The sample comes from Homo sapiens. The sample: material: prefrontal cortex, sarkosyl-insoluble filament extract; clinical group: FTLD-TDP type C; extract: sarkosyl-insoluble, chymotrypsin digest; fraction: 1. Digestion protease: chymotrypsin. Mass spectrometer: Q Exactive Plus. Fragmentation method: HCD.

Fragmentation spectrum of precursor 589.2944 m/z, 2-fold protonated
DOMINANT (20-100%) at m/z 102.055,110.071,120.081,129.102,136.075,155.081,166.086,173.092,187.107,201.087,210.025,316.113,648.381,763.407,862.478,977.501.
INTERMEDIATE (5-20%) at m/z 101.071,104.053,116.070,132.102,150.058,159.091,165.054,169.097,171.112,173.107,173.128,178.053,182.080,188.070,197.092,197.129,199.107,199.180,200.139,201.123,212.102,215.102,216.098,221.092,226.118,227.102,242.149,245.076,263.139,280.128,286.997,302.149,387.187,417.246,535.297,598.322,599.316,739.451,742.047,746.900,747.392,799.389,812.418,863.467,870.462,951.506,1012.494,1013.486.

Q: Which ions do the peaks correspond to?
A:
immonium E 102.055
immonium F 120.081
y_1 166.086
a_2 173.092
internal DV-CO 187.107
b_2 201.087
internal DV 215.102
internal ED 245.076
y_2 280.128
b_3 316.113
y_4 535.297
y_5 648.381
y_6 763.407
b_7 799.389
y_7 862.478
y_8 977.501
b_9 1012.494

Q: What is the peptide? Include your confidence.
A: {"AEDVDLRVNF": "99%"}

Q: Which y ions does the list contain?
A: y1, y2, y4, y5, y6, y7 and y8.

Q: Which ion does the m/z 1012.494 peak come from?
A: The peak at m/z 1012.494 is assigned to b_9, which represents the first 9 residues (AEDVDLRVN), charge 1+.

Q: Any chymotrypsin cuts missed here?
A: Yes; the enzyme missed 1, after L6.

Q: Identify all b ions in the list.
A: b2, b3, b7 and b9.